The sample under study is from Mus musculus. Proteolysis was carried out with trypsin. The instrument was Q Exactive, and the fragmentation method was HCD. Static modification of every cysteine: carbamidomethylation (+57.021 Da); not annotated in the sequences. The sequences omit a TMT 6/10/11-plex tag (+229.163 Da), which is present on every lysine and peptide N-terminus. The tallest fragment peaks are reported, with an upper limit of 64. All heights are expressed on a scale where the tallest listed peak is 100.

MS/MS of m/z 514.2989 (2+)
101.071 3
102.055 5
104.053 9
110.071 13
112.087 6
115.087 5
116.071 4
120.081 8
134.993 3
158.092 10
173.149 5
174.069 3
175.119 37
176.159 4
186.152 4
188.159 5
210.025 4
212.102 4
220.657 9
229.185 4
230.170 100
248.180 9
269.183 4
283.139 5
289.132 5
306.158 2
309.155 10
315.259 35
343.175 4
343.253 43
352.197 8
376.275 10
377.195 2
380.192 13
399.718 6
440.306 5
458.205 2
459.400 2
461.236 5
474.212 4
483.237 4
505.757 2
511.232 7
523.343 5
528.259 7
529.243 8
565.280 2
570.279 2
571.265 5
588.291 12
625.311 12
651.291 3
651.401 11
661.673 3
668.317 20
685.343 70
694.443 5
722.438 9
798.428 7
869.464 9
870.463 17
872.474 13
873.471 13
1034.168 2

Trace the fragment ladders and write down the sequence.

The neutral mass of the precursor (m/z 514.2989, 2+) is 1026.583 Da.

Beginning at water plus a proton (19.018), read the y ions from the C-terminus:
y1 175.119: +156.101 = R
y2 306.158: +131.039 = M
y3 377.195: +71.037 = A
y5 588.291: +211.096 = a mass that would fit N + P
y6 685.343: +97.052 = P
Going from the last y ion to the whole peptide (MH+): 342.25 = L/I with the terminal +229.16

b ladder, starting at 1.007 for a proton, read from the N-terminus:
b1 343.253: +342.246 = L/I with the terminal +229.16
b2 440.306: +97.053 = P
b4 651.401: +211.095 = a mass that would fit N + P
b5 722.438: +71.037 = A
Taking water and the last b ion from MH+ leaves 287.14 = a mass that would fit M + R, or T + W

Reading, N- to C-terminus: LP<gap 211.095>AMR (unresolved stretches are given as masses). I and L are not distinguished.

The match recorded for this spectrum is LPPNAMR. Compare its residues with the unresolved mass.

PN weighs 211.096, for the gap of 211.095.
Peptide mass: 1026.585 Da (calculated).

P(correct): 99%
Assigned peaks: 104.053 imm M, 112.087 imm R-NH3, 158.092 y1-NH3, 175.119 y1, 212.102 internal-PN, 230.170 tag ion, 283.139 internal-PNA, 289.132 y2-NH3, 306.158 y2, 309.155 internal-PPN, 315.259 a1, 343.175 y6 2+, 343.253 b1, 377.195 y3, 380.192 internal-PPNA, 440.306 b2, 474.212 y4-NH3, 511.232 internal-PPNAM, 571.265 y5-NH3, 588.291 y5, 651.401 b4, 668.317 y6-NH3, 685.343 y6, 694.443 a5, 722.438 b5